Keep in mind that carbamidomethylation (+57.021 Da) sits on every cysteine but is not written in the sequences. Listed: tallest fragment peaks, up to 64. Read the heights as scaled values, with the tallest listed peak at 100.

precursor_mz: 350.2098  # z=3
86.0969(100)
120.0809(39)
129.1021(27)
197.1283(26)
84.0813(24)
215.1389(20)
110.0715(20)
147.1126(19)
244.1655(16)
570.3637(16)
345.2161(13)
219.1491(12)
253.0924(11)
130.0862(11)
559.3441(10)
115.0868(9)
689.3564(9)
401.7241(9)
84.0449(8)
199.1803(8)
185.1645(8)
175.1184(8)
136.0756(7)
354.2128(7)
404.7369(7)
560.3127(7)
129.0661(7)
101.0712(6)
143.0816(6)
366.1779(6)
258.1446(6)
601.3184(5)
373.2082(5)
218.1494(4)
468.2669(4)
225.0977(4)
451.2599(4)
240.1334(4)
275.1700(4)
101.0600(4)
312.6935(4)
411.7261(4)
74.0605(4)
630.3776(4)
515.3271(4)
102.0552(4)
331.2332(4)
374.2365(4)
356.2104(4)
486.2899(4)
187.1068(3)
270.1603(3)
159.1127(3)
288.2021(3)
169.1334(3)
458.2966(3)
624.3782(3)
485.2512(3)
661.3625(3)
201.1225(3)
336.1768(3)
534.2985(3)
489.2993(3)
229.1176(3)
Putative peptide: LLDHPVVQK, probability 0.99
Formula: C48H81N13O13; Monoisotopic mass: 1047.6077 Da; Matched intensity: 47%; Bonds covered: 7 of 8; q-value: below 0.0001; Taxon: Nasonia vitripennis; Measured neutral mass: 1047.608 Da; Order not shown by the fragments: P5-V6
Peak annotations: 74.0605: y1++, 84.0449: imm Q-NH3, 84.0813: imm K-NH3, 86.0969: imm L/I, 101.0712: imm Q, 110.0715: imm H, 129.1021: y1-H2O, 130.0862: y1-NH3, 147.1126: y1, 199.1803: a2, 240.1334: b4++, 258.1446: y2-NH3, 275.1700: y2, 354.2128: y6++, 366.1779: internal LDH, 374.2365: y3, 411.7261: y7++, 468.2669: y8++, 570.3637: y5

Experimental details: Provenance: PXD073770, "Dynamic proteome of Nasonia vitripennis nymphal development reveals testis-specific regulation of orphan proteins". The sample originates from Nasonia vitripennis. Protein cleavage by trypsin. The mass spectrometer used for acquisition was Q Exactive HF.